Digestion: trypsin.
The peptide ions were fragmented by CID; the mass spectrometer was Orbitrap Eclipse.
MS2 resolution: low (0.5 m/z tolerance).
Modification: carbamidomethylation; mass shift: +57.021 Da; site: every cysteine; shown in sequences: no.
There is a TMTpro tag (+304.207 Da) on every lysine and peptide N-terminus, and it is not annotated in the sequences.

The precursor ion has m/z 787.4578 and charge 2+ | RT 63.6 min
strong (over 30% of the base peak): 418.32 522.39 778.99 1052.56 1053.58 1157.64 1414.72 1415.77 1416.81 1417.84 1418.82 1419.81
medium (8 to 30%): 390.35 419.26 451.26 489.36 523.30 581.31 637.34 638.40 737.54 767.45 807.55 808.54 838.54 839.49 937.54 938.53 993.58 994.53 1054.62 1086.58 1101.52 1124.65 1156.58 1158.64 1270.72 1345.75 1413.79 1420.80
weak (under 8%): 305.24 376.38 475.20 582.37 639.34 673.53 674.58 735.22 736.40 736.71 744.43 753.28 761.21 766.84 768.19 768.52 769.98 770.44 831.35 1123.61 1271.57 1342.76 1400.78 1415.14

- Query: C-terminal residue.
  Residue: lysine (K).

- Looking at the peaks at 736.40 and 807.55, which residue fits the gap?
  With a residue mass of 71.04, alanine (A) matches the gap of 71.15.

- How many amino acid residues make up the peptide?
  9 residues in total.

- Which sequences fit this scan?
  IYGEAVDAK, very strong

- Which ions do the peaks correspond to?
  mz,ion
390.35,a1+
418.32,b1+
419.26,b1+ 13C
451.26,y1+
522.39,y2+
523.30,y2+ 13C
581.31,b2+
637.34,y3+
638.40,b3+
639.34,b3+ 13C
736.40,y4+
767.45,b4+
807.55,y5+
838.54,b5+
937.54,b6+
993.58,y7+
1052.56,b7+
1123.61,b8+
1156.58,y8+